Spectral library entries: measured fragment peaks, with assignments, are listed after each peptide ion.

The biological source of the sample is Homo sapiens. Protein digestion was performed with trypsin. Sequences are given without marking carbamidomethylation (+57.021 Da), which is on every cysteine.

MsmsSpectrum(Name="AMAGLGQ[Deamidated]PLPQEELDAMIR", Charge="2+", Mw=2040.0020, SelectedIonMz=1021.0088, ms2=[(159.094,23),(175.090,29,"a2"),(175.119,47,"y1"),(183.149,30),(187.144,38),(203.085,28,"b2"),(215.139,23),(219.174,46),(226.119,25,"internal PQ"),(228.134,18,"internal GLG"),(242.153,28),(258.110,22,"internal QE"),(313.188,28),(331.144,43,"b4"),(368.228,25),(399.215,31),(416.234,56,"a5"),(428.214,26),(444.227,26,"b5"),(490.282,110,"y4"),(499.254,26),(605.310,32,"y5"),(612.280,51,"b7-H2O"),(630.294,34,"b7"),(718.396,38,"y6"),(727.341,19,"b8"),(847.435,56,"y7"),(976.476,61,"y8"),(981.481,27),(1094.552,19),(1104.532,26,"y9"),(1183.579,26,"y10-H2O"),(1201.587,752,"y10"),(1314.676,53,"y11"),(1393.716,76,"y12-H2O"),(1411.724,999,"y12"),(1540.765,46,"y13"),(1597.788,299,"y14"),(1767.882,18,"y16"),(2043.033,73)])
Assignment confidence: 99%